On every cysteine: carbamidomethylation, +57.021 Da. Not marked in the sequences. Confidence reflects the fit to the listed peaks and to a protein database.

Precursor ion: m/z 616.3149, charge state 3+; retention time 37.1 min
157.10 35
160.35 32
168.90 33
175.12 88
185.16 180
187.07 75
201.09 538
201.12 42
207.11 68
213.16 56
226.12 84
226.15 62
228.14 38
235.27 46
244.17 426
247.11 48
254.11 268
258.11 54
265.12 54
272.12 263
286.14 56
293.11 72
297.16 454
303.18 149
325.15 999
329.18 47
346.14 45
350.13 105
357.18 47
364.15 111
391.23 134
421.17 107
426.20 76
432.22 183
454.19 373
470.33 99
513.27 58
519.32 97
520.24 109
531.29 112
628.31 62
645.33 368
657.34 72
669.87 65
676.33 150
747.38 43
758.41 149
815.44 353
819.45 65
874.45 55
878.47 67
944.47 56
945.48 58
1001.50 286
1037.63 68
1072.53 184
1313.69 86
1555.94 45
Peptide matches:
1. YADAVVGVAGEGLNVEQR, 0.99
Modified residues: none | Theoretical neutral mass: 1845.9221 Da | Precursor mass error: +0.4 ppm | Matched intensity: 33% | Cleavages seen: 14 of 17 | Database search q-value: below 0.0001 | From protein: Pleiotropic ABC efflux transporter of multiple drugs (PDR5, P33302) | Location: 998-1015 | Taxon: Saccharomyces cerevisiae | Measured neutral mass: 1845.923 Da
What each peak is:
  175.12 y1 +R
  303.18 y2 +Q
  432.22 y3 +E
  531.29 y4 +V
  645.33 y5 +N
  758.41 y6 +L
  815.44 y7 +G
  944.47 y8 +E
  1001.50 y9 +G
  1072.53 y10 +A
  350.13 b3 +YAD
  421.17 b4 +A
  520.24 b5 +V
  676.33 b7 +VG
  628.31 y5-NH3
  207.11 a2
  228.14 int. GVA
  258.11 int. ADA
  357.18 int. VEQ
  945.48 y8 M+1

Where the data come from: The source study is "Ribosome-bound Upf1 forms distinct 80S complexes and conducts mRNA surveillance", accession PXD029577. Sample origin: Saccharomyces cerevisiae. The sample: method: Orbitrap Fusion Lumos, C-terminal FLAG tag dataset. The proteins were cleaved with trypsin.